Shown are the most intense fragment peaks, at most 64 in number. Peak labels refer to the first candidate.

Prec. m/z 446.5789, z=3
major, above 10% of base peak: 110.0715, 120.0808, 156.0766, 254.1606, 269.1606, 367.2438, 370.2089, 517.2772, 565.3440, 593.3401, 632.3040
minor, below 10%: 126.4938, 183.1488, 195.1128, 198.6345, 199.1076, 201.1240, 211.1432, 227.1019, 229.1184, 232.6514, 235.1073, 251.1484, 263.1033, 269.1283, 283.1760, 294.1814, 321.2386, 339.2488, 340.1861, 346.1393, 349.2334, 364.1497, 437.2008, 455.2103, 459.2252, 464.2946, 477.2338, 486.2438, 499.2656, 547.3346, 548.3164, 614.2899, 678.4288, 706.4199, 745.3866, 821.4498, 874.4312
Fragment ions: 593.3401: y_5, 821.4498: y_7 +LD, 517.2772: b_5, 745.3866: b_7 +LD, 499.2656: b_5-H2O, 120.0808: imm. F
Candidate sequences:
1. KFPSGLDALYAR	45%
2. KFPSGDLALYAR	15%
Two adjacent residues could be the other way round.
Neutral mass: 1336.715 Da

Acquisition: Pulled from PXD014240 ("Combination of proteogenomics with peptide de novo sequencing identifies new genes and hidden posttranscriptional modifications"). The biological source of the sample is Sordaria macrospora. Sample details: strain: R19027 (wild type); genotype: wild type; genome: PRJNA391581; material: mycelium; time: 7 days; medium: BMM liquid medium; method: trypsin digestion, pH 8. enzyme=trypsin.